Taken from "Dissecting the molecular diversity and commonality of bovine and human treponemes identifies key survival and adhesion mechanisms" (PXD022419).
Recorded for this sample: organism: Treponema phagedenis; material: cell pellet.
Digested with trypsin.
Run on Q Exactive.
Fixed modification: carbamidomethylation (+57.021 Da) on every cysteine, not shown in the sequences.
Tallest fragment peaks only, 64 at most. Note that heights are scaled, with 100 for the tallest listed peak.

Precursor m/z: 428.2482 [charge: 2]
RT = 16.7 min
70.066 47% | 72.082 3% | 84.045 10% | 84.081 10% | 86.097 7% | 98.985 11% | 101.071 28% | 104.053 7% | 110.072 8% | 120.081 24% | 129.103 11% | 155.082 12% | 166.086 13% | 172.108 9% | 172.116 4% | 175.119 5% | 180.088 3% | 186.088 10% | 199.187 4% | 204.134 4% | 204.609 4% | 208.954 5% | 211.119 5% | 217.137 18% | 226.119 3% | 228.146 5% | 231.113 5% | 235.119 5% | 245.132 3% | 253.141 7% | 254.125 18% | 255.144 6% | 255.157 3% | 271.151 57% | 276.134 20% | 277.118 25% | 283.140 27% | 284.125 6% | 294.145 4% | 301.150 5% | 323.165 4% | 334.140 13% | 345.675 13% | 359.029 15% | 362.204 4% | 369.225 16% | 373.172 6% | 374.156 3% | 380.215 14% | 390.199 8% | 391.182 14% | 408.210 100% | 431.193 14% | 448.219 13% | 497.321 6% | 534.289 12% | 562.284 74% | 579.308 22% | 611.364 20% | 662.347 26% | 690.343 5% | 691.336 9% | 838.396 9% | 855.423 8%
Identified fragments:
  70.066 P immonium
  84.081 K-NH3 immonium
  86.097 L/I immonium
  104.053 M immonium
  175.119 y1
  217.137 a2
  245.132 b2
  255.144 y2-NH3
  369.225 y3
  497.321 y4
  611.364 y5
Interpretation: MINKPPR
How sure: secure
PTMs: none
Molecular formula: C37H66N12O9S
Calculated monoisotopic mass: 854.4796 Da
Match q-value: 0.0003
From protein: DNA 3'-5' helicase (FUT82_11585, A0A0B7H1B7)
Location: 405-411
Residues whose order the peaks leave open: M1-I2